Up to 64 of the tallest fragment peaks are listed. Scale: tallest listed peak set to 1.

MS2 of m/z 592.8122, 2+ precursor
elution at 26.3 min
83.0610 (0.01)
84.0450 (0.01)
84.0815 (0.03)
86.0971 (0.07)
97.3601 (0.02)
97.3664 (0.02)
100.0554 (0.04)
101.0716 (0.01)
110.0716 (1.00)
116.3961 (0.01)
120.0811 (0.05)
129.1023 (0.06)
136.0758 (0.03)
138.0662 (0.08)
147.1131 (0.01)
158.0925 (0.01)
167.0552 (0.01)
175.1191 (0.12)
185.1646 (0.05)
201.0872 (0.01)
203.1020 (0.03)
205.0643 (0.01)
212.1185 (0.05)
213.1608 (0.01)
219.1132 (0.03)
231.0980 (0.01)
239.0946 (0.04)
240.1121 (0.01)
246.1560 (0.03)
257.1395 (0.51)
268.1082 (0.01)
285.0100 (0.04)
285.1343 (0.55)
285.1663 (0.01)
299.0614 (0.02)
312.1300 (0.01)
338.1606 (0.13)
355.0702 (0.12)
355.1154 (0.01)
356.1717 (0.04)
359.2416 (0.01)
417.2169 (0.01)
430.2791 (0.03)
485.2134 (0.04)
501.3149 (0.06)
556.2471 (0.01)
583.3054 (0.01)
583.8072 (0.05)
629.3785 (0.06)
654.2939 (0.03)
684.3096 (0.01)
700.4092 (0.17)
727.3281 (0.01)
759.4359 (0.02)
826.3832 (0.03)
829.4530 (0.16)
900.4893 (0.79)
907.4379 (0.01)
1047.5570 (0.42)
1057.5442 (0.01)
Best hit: HFAEAQAALAR (prob. 99%)
Modifications: none
Chemical formula: C52H81N17O15
Theoretical neutral mass: 1183.6098 Da
Intensity explained: 83%
Backbone bonds with an ion: 10 of 10
From protein: Poly(R)-hydroxyalkanoic acid synthase, class I (Pden_0958, A1B0M5)
Taxon: Paracoccus denitrificans
Observed mass: 1183.610 Da
Residues whose order the peaks leave open: none
Fragment ions:
y1	175.1191
y2	246.1560
y3	359.2416
y4	430.2791
y5	501.3149
y6	629.3785
y7	700.4092
y8	829.4530
y9	900.4893
y10	1047.5570
b2	285.1343
b3	356.1717
b4	485.2134
b5	556.2471
b6	684.3096
b8	826.3832
y1-NH3	158.0925
b3-H2O	338.1606
a2	257.1395
prec-H2O 2+	583.8072
int. AE	201.0872
int. FA	219.1132
Imm-E-H2O	84.0450
Imm-L/I	86.0971
Imm-Q	101.0716
Imm-H	110.0716
Imm-F	120.0811

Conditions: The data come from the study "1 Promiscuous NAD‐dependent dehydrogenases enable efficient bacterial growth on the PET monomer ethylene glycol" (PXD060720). Derived from Paracoccus denitrificans SD1. The sample: material: cells. Digestion: trypsin. Instrument used: Orbitrap Exploris 480. Fragmentation used: HCD.